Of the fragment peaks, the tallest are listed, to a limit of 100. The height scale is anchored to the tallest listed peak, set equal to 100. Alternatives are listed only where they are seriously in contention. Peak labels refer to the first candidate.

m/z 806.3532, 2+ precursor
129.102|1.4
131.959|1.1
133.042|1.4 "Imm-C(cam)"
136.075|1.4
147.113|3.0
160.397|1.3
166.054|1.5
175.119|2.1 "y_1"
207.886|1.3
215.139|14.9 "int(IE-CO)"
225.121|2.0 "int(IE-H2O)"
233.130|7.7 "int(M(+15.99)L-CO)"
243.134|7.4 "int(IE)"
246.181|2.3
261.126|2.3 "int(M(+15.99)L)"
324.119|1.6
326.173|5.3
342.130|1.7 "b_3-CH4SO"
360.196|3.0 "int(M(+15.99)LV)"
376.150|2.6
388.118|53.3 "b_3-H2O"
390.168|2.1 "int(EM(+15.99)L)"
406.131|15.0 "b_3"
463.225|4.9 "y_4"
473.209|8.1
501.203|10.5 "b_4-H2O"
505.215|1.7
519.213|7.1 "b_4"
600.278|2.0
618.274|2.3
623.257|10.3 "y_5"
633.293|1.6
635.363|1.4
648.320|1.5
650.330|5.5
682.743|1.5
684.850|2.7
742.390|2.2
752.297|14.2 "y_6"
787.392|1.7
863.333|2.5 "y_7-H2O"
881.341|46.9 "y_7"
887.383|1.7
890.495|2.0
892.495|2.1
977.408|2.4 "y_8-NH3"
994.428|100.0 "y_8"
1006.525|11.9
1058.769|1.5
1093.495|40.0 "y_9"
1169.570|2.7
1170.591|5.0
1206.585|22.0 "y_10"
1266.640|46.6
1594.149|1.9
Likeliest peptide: EEM(+15.99)LVIEEC(+57.02)SNSR
Conf.: near certain, 99%
Modifications: oxidation on M3 and carbamidomethylation on C9; Mass error: +0.1 ppm; Explained intensity: 74%; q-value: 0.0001; Precursor neutral mass: 1610.692 Da; Order not fixed by the main ion series: E1-M3, S10-S12

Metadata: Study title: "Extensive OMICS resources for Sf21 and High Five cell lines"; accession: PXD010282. The study covers Spodoptera frugiperda and Trichoplusia ni. Conditions of this sample: strain: High Five; material: cells; extract: tryptic peptides, high pH reversed-phase prefractionated; method: MaxQuant Andromeda peak list, HCD FTMS. The proteins underwent trypsin digestion. Note that fragments of known charge are reported as if singly charged.